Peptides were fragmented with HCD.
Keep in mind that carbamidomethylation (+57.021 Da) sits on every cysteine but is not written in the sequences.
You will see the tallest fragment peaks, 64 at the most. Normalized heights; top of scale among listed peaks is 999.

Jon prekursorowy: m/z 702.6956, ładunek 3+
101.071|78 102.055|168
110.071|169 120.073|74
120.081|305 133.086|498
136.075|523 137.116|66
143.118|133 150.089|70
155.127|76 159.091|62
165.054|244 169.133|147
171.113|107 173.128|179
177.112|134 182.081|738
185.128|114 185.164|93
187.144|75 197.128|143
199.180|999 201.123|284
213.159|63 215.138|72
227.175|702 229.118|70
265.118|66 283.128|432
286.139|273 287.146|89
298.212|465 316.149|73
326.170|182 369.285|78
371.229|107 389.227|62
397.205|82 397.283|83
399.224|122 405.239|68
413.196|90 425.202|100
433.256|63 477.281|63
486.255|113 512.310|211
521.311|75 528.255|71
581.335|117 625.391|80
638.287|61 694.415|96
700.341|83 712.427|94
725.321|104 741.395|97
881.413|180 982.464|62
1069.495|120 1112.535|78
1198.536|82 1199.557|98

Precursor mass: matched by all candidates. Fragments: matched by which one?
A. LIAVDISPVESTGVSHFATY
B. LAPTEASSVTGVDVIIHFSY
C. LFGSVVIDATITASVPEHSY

Answer: A
The b and y ions that match come to 14 for A, 2 for B and 1 for C.

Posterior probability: 99%
Ion assignments: a2 at 199.180 | y1 at 182.081 | b2 at 227.175 | Imm-Y at 136.075 | b3 at 298.212 | y2 at 283.128 | Imm-F at 120.081 | int. IS at 201.123 | int. AVD at 286.139 | b5 at 512.310 | int. PVE at 326.170 | y8 at 881.413 | int. IS-CO at 173.128 | Imm-H at 110.071 | Imm-E at 102.055 | int. PV-CO at 169.133 | int. PV at 197.128 | int. AV-CO at 143.118 | int. IAVD at 399.224 | y10 at 1069.495 | int. IA at 185.128 | int. AV at 171.113 | y6 at 725.321 | b7-H2O at 694.415 | b7 at 712.427 | b4 at 397.283 | y11 at 1198.536 | b6 at 625.391 | a4 at 369.285 | int. DIS at 316.149 | int. DI at 229.118 | y2-H2O at 265.118 | y9 at 982.464 | y5 at 638.287